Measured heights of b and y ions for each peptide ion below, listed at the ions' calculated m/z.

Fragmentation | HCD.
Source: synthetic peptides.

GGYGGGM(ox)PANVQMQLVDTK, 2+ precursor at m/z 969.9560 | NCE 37
m/z 147.113, Int. 500 "y1+"
m/z 248.160, Int. 999 "y2+"
m/z 363.187, Int. 796 "y3+"
m/z 462.256, Int. 390 "y4+"
m/z 575.340, Int. 321 "y5+"
m/z 703.398, Int. 263 "y6+"
m/z 834.439, Int. 420 "y7+"
m/z 962.498, Int. 382 "y8+"
m/z 1175.609, Int. 247 "y10+"
m/z 1343.699, Int. 430 "y12+"

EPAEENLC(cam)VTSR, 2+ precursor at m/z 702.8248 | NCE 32
m/z 175.119, Int. 126 "y1+"
m/z 227.103, Int. 38 "b2+"
m/z 262.151, Int. 231 "y2+"
m/z 298.140, Int. 68 "b3+"
m/z 363.199, Int. 639 "y3+"
m/z 368.195, Int. 10 "y6++"
m/z 425.216, Int. 10 "y7++"
m/z 462.267, Int. 395 "y4+"
m/z 554.259, Int. 12 "y9++"
m/z 556.225, Int. 10 "b5+"
m/z 589.777, Int. 6 "y10++"
m/z 622.298, Int. 999 "y5+"
m/z 638.304, Int. 145 "y11++"
m/z 735.382, Int. 523 "y6+"
m/z 783.352, Int. 7 "b7+"
m/z 849.425, Int. 838 "y7+"
m/z 978.467, Int. 698 "y8+"
m/z 1107.510, Int. 274 "y9+"
m/z 1143.499, Int. 34 "b10+"
m/z 1178.547, Int. 302 "y10+"
m/z 1275.600, Int. 10 "y11+"

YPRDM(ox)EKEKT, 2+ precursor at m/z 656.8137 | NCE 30
m/z 120.066, Int. 5 "y1+"
m/z 248.160, Int. 321 "y2+"
m/z 261.123, Int. 5 "b2+"
m/z 377.203, Int. 87 "y3+"
m/z 417.224, Int. 23 "b3+"
m/z 468.716, Int. 54 "b7++"
m/z 505.298, Int. 56 "y4+"
m/z 526.756, Int. 15 "y8++"
m/z 532.251, Int. 110 "b4+"
m/z 533.237, Int. 295 "b8++"
m/z 575.282, Int. 56 "y9++"
m/z 597.285, Int. 999 "b9++"
m/z 634.341, Int. 10 "y5+"
m/z 679.287, Int. 18 "b5+"
m/z 781.376, Int. 32 "y6+"
m/z 808.329, Int. 78 "b6+"
m/z 896.403, Int. 11 "y7+"
m/z 936.424, Int. 173 "b7+"
m/z 1065.467, Int. 219 "b8+"

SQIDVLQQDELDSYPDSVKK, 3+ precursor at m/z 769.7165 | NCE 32
m/z 147.113, Int. 138 "y1+"
m/z 216.098, Int. 999 "b2+"
m/z 275.208, Int. 107 "y2+"
m/z 329.182, Int. 116 "b3+"
m/z 337.198, Int. 51 "y6++"
m/z 444.209, Int. 96 "b4+"
m/z 461.308, Int. 97 "y4+"
m/z 543.277, Int. 107 "b5+"
m/z 576.335, Int. 42 "y5+"
m/z 656.361, Int. 59 "b6+"
m/z 673.388, Int. 491 "y6+"
m/z 826.394, Int. 42 "y14++"
m/z 836.451, Int. 99 "y7+"
m/z 882.936, Int. 140 "y15++"
m/z 923.483, Int. 225 "y8+"
m/z 932.470, Int. 58 "y16++"
m/z 989.984, Int. 103 "y17++"
m/z 1038.510, Int. 279 "y9+"
m/z 1046.526, Int. 113 "y18++"
m/z 1151.594, Int. 163 "y10+"
m/z 1280.637, Int. 85 "y11+"
m/z 1395.664, Int. 158 "y12+"
m/z 1523.722, Int. 95 "y13+"

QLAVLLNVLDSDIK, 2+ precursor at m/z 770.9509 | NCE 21
m/z 147.113, Int. 109 "y1+"
m/z 242.150, Int. 533 "b2+"
m/z 260.197, Int. 127 "y2+"
m/z 313.187, Int. 439 "b3+"
m/z 375.224, Int. 64 "y3+"
m/z 395.221, Int. 548 "y7++"
m/z 412.255, Int. 478 "b4+"
m/z 462.256, Int. 156 "y4+"
m/z 508.785, Int. 10 "y9++"
m/z 525.340, Int. 314 "b5+"
m/z 565.327, Int. 70 "y10++"
m/z 577.283, Int. 298 "y5+"
m/z 614.861, Int. 67 "y11++"
m/z 638.424, Int. 226 "b6+"
m/z 650.380, Int. 57 "y12++"
m/z 690.367, Int. 372 "y6+"
m/z 706.922, Int. 14 "y13++"
m/z 752.466, Int. 52 "b7+"
m/z 789.435, Int. 203 "y7+"
m/z 851.535, Int. 93 "b8+"
m/z 903.478, Int. 874 "y8+"
m/z 964.619, Int. 86 "b9+"
m/z 1016.562, Int. 851 "y9+"
m/z 1079.646, Int. 44 "b10+"
m/z 1129.646, Int. 999 "y10+"
m/z 1166.678, Int. 17 "b11+"
m/z 1228.715, Int. 369 "y11+"
m/z 1281.705, Int. 43 "b12+"
m/z 1299.752, Int. 554 "y12+"
m/z 1394.789, Int. 36 "b13+"
m/z 1412.836, Int. 22 "y13+"

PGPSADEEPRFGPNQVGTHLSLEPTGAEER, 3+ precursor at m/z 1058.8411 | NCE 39
m/z 155.081, Int. 201 "b2+"
m/z 175.119, Int. 329 "y1+"
m/z 304.162, Int. 355 "y2+"
m/z 339.166, Int. 27 "b4+"
m/z 410.203, Int. 68 "b5+"
m/z 433.204, Int. 26 "y3+"
m/z 504.241, Int. 30 "y4+"
m/z 525.230, Int. 126 "b6+"
m/z 561.263, Int. 105 "y5+"
m/z 654.273, Int. 17 "b7+"
m/z 662.310, Int. 36 "y6+"
m/z 669.836, Int. 19 "y12++"
m/z 759.363, Int. 999 "y7+"
m/z 783.316, Int. 54 "b8+"
m/z 790.360, Int. 50 "b15++"
m/z 798.405, Int. 27 "y15++"
m/z 839.895, Int. 34 "b16++"
m/z 888.406, Int. 186 "y8+"
m/z 919.456, Int. 40 "y17++"
m/z 987.459, Int. 42 "b19++"
m/z 1001.490, Int. 220 "y9+"
m/z 1070.027, Int. 33 "y20++"
m/z 1088.522, Int. 708 "y10+"
m/z 1196.604, Int. 138 "y22++"
m/z 1201.606, Int. 389 "y11+"
m/z 1325.646, Int. 48 "y24++"
m/z 1338.665, Int. 98 "y12+"
m/z 1418.678, Int. 36 "y26++"
m/z 1439.713, Int. 23 "y13+"
m/z 1462.194, Int. 26 "y27++"
m/z 1496.734, Int. 150 "y14+"
m/z 1539.232, Int. 33 "y29++"
m/z 1595.802, Int. 30 "y15+"

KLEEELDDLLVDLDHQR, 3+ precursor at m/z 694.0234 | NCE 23
m/z 175.119, Int. 46 "y1+"
m/z 220.622, Int. 152 "y3++"
m/z 242.186, Int. 84 "b2+"
m/z 303.178, Int. 175 "y2+"
m/z 334.677, Int. 242 "y5++"
m/z 371.229, Int. 48 "b3+"
m/z 392.191, Int. 226 "y6++"
m/z 440.236, Int. 172 "y3+"
m/z 441.725, Int. 349 "y7++"
m/z 486.730, Int. 173 "b8++"
m/z 498.267, Int. 231 "y8++"
m/z 543.272, Int. 225 "b9++"
m/z 554.809, Int. 181 "y9++"
m/z 555.263, Int. 200 "y4+"
m/z 599.814, Int. 316 "b10++"
m/z 612.323, Int. 94 "y10++"
m/z 649.348, Int. 70 "b11++"
m/z 668.347, Int. 268 "y5+"
m/z 706.861, Int. 71 "b12++"
m/z 783.374, Int. 898 "y6+"
m/z 790.899, Int. 182 "y13++"
m/z 855.421, Int. 268 "y14++"
m/z 882.443, Int. 764 "y7+"
m/z 889.446, Int. 232 "b15++"
m/z 919.942, Int. 722 "y15++"
m/z 972.452, Int. 397 "b8+"
m/z 976.484, Int. 999 "y16++"
m/z 995.527, Int. 170 "y8+"
m/z 1085.536, Int. 697 "b9+"
m/z 1198.620, Int. 431 "b10+"
m/z 1412.716, Int. 69 "b12+"

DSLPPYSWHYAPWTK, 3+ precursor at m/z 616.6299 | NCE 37
m/z 147.113, Int. 529 "y1+"
m/z 203.066, Int. 337 "b2+"
m/z 248.160, Int. 669 "y2+"
m/z 434.240, Int. 284 "y3+"
m/z 451.730, Int. 163 "y7++"
m/z 531.293, Int. 999 "y4+"
m/z 588.285, Int. 58 "y9++"
m/z 602.330, Int. 367 "y5+"
m/z 669.817, Int. 185 "y10++"
m/z 718.343, Int. 582 "y11++"
m/z 765.393, Int. 388 "y6+"
m/z 766.870, Int. 416 "y12++"
m/z 902.452, Int. 402 "y7+"
m/z 1088.531, Int. 84 "y8+"
m/z 1175.563, Int. 200 "y9+"
m/z 1338.627, Int. 81 "y10+"
m/z 1435.679, Int. 64 "y11+"

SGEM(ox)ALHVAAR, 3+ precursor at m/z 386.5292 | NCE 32
m/z 145.061, Int. 283 "b2+"
m/z 175.119, Int. 318 "y1+"
m/z 246.156, Int. 105 "y2+"
m/z 274.103, Int. 59 "b3+"
m/z 277.164, Int. 599 "y5++"
m/z 317.193, Int. 632 "y3+"
m/z 333.706, Int. 147 "y6++"
m/z 369.224, Int. 229 "y7++"
m/z 416.262, Int. 857 "y4+"
m/z 421.139, Int. 20 "b4+"
m/z 442.742, Int. 220 "y8++"
m/z 492.176, Int. 19 "b5+"
m/z 507.263, Int. 30 "y9++"
m/z 535.774, Int. 65 "y10++"
m/z 553.320, Int. 999 "y5+"
m/z 666.405, Int. 342 "y6+"
m/z 737.442, Int. 310 "y7+"
m/z 884.477, Int. 16 "y8+"

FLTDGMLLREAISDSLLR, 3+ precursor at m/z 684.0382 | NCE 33
m/z 175.119, Int. 48 "y1+"
m/z 261.160, Int. 132 "b2+"
m/z 288.203, Int. 4 "y2+"
m/z 362.207, Int. 15 "b3+"
m/z 401.287, Int. 3 "y3+"
m/z 477.234, Int. 4 "b4+"
m/z 488.319, Int. 135 "y4+"
m/z 580.325, Int. 20 "y10++"
m/z 603.346, Int. 17 "y5+"
m/z 636.867, Int. 36 "y11++"
m/z 665.296, Int. 3 "b6+"
m/z 690.378, Int. 67 "y6+"
m/z 693.409, Int. 65 "y12++"
m/z 758.929, Int. 26 "y13++"
m/z 787.440, Int. 382 "y14++"
m/z 803.462, Int. 33 "y7+"
m/z 844.954, Int. 220 "y15++"
m/z 874.499, Int. 29 "y8+"
m/z 891.464, Int. 9 "b8+"
m/z 895.477, Int. 999 "y16++"
m/z 952.019, Int. 113 "y17++"
m/z 1003.542, Int. 20 "y9+"
m/z 1247.645, Int. 8 "b11+"

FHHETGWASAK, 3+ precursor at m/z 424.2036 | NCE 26
m/z 147.113, Int. 522 "y1+"
m/z 218.150, Int. 195 "y2+"
m/z 276.122, Int. 243 "b4++"
m/z 281.653, Int. 121 "y5++"
m/z 285.135, Int. 272 "b2+"
m/z 305.182, Int. 378 "y3+"
m/z 326.646, Int. 389 "b5++"
m/z 355.156, Int. 150 "b6++"
m/z 376.219, Int. 999 "y4+"
m/z 422.194, Int. 275 "b3+"
m/z 448.196, Int. 331 "b7++"
m/z 483.714, Int. 160 "b8++"
m/z 493.738, Int. 346 "y9++"
m/z 551.236, Int. 162 "b4+"
m/z 562.268, Int. 764 "y10++"
m/z 562.749, Int. 340 "b10++"
m/z 619.320, Int. 752 "y6+"
m/z 709.305, Int. 314 "b6+"
m/z 720.367, Int. 139 "y7+"
m/z 849.410, Int. 122 "y8+"

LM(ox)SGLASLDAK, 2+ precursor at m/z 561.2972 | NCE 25
m/z 147.113, Int. 101 "y1+"
m/z 218.150, Int. 143 "y2+"
m/z 261.127, Int. 395 "b2+"
m/z 333.177, Int. 42 "y3+"
m/z 348.159, Int. 108 "b3+"
m/z 405.180, Int. 47 "b4+"
m/z 446.261, Int. 21 "y4+"
m/z 504.755, Int. 248 "y10++"
m/z 518.264, Int. 69 "b5+"
m/z 533.293, Int. 124 "y5+"
m/z 589.301, Int. 45 "b6+"
m/z 604.330, Int. 255 "y6+"
m/z 676.333, Int. 60 "b7+"
m/z 717.414, Int. 61 "y7+"
m/z 774.436, Int. 156 "y8+"
m/z 861.468, Int. 999 "y9+"
m/z 904.444, Int. 42 "b9+"
m/z 1008.503, Int. 68 "y10+"

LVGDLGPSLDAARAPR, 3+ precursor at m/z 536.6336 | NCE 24
m/z 213.160, Int. 136 "b2+"
m/z 270.181, Int. 11 "b3+"
m/z 321.196, Int. 9 "y6++"
m/z 378.709, Int. 1 "y7++"
m/z 385.208, Int. 32 "b4+"
m/z 435.251, Int. 1 "y8++"
m/z 478.767, Int. 3 "y9++"
m/z 498.292, Int. 21 "b5+"
m/z 527.294, Int. 80 "y10++"
m/z 555.314, Int. 8 "b6+"
m/z 555.804, Int. 226 "y11++"
m/z 612.346, Int. 140 "y12++"
m/z 641.384, Int. 4 "y6+"
m/z 669.860, Int. 47 "y13++"
m/z 698.371, Int. 999 "y14++"
m/z 739.398, Int. 2 "b8+"
m/z 747.905, Int. 74 "y15++"
m/z 756.411, Int. 1 "y7+"
m/z 967.509, Int. 1 "b10+"